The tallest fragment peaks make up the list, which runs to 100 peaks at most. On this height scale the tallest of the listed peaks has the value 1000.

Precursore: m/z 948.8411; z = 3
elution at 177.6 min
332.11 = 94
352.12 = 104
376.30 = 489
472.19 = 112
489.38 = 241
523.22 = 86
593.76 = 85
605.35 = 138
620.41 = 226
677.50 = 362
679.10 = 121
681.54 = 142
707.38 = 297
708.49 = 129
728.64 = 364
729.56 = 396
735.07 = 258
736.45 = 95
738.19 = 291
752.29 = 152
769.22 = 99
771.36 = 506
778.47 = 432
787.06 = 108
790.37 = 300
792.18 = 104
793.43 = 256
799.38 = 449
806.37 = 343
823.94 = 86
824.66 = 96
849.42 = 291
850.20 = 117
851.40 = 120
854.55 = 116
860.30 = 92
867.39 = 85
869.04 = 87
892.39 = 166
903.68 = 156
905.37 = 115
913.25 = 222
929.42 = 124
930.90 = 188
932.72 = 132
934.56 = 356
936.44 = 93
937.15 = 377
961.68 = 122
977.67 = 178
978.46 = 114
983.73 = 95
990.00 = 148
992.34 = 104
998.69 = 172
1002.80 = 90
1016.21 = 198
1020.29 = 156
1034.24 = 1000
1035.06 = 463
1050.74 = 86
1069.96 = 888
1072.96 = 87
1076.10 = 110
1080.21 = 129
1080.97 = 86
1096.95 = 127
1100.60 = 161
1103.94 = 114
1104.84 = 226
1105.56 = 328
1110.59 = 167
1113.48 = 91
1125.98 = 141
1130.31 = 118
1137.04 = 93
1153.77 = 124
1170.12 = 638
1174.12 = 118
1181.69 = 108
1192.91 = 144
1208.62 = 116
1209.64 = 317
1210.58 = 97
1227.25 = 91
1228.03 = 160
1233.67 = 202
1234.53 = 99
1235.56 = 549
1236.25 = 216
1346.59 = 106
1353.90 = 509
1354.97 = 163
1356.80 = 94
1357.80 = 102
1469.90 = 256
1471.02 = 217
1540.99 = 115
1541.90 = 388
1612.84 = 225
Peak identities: 376.30 [y(1) +K(tmt)] | 489.38 [y(2) +L] | 620.41 [y(3) +M] | 707.38 [y(4) +S] | 778.47 [y(5) +A] | 849.42 [y(6) +A] | 977.67 [y(7) +Q] | 1105.56 [y(8) +Q] | 1233.67 [y(9) +Q] | 932.72 [y(15) 2+] | 1104.84 [y(19) 2+] | 1170.12 [y(20) 2+ +M] | 752.29 [b(4)] | 1110.59 [b(8)] | 1209.64 [b(9) +V] | 1356.80 [b(10) +F] | 771.36 [b(12) 2+ +LA] | 806.37 [b(13) 2+ +A] | 934.56 [b(15) 2+ +QQ] | 998.69 [b(16) 2+ +Q] | 1034.24 [b(17) 2+ +A] | 1069.96 [b(18) 2+ +A] | 1235.56 [b(21) 2+ +SML] | 708.49 [y(4) M+1] | 1210.58 [b(9) M+1] | 1234.53 [y(9) M+1]
Candidate peptides:
1. (tmt)-LYMDTAGEVFLAAQQQAASMLK(tmt) (confidence 0.99)
Elemental formula: C121[13C]8H208N28[15N]2O37S2
Mass error: +1.7 ppm
Bond coverage: 17 of 21
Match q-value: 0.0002
Protein: Uncharacterized protein (PAPYR_7877, A0ABQ8UD93)
Protein positions: 718-739
Order taken from the database: L1-Y2, T5-G7, L11-A12

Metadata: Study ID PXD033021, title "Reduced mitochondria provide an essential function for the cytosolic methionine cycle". Sample: Paratrimastix pyriformis. Recorded for this sample: material: cells; tmt channels: differential centrifugation subcellular fractions (LOPIT). Peptides were generated by digestion with trypsin. Fragment spectra were generated by CID and measured on Orbitrap Fusion. Fragment m/z values are accurate only to about 0.5.